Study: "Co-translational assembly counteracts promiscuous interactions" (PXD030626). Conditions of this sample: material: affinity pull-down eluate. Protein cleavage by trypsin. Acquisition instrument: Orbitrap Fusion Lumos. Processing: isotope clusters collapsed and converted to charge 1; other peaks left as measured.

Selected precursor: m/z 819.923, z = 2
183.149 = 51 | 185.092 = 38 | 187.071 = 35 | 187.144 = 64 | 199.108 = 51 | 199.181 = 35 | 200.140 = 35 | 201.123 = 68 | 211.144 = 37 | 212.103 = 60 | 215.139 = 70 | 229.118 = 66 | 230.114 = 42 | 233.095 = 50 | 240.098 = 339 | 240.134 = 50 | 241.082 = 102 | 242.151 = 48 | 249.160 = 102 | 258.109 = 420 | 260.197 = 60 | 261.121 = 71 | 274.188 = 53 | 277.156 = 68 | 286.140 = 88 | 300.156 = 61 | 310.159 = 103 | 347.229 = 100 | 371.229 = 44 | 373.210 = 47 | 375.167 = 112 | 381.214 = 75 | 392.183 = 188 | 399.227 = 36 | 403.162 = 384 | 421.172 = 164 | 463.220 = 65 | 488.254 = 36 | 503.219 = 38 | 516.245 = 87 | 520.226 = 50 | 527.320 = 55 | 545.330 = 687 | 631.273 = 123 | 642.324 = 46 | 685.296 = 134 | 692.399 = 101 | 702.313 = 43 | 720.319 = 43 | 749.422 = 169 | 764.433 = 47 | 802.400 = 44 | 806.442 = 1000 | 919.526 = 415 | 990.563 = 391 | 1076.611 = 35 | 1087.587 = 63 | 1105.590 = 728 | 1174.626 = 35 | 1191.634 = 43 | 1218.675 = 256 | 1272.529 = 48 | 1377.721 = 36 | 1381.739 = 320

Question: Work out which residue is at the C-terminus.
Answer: Residue: lysine (K).

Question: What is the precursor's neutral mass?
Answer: With 1.00728 as the proton mass, (m/z − 1.00728) × 2 = 1637.831 Da.

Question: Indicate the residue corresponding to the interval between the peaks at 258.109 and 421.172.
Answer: For a gap of 163.063, the match is tyrosine (Y), with residue mass 163.063.

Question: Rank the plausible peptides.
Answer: EQYLDAIGGFPTSLK 0.99

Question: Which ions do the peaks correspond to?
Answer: 187.071: internal DA; 199.108: internal PT; 201.123: internal SL; 229.118: internal LD; 230.114: a2; 240.098: b2-H2O; 241.082: b2-NH3; 242.151: internal AIG; 249.160: internal YL-CO; 258.109: b2; 260.197: y2; 277.156: internal YL; 286.140: internal PTS; 300.156: internal LDA; 347.229: y3; 392.183: internal YLD; 399.227: internal PTSL; 403.162: b3-H2O; 421.172: b3; 463.220: internal YLDA; 516.245: b4-H2O; 527.320: y5-H2O; 545.330: y5; 631.273: b5-H2O; 692.399: y6; 702.313: b6-H2O; 720.319: b6; 749.422: y7; 806.442: y8; 919.526: y9; 990.563: y10; 1087.587: y11-H2O; 1105.590: y11; 1218.675: y12; 1381.739: y13

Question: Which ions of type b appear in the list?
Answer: b2, b3 and b6.